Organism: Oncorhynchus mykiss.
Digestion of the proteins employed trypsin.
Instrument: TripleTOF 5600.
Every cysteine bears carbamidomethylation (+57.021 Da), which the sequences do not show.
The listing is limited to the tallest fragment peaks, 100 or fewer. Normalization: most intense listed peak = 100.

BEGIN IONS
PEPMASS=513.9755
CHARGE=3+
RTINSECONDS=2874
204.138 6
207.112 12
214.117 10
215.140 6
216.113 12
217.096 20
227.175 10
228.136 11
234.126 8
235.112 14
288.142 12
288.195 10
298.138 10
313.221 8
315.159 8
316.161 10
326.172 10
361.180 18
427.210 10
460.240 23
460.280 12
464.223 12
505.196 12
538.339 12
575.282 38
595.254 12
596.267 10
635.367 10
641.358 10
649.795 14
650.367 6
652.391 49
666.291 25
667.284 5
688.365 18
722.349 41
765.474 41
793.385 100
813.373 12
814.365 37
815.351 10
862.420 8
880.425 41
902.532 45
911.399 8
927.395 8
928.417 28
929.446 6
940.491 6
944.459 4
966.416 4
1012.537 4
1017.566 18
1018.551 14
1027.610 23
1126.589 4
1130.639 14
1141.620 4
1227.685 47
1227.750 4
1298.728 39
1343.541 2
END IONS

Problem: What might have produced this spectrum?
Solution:
1. LKAPLDHINLHLR - high, 99%

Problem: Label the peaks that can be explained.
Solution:
313.221	b3
326.172	int(PLD)
538.339	y4
635.367	y5-NH3
641.358	y11-NH3 2+
652.391	y5
765.474	y6
902.532	y7
1017.566	y8
1130.639	y9
1227.685	y10
1298.728	y11

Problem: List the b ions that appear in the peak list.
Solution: b3.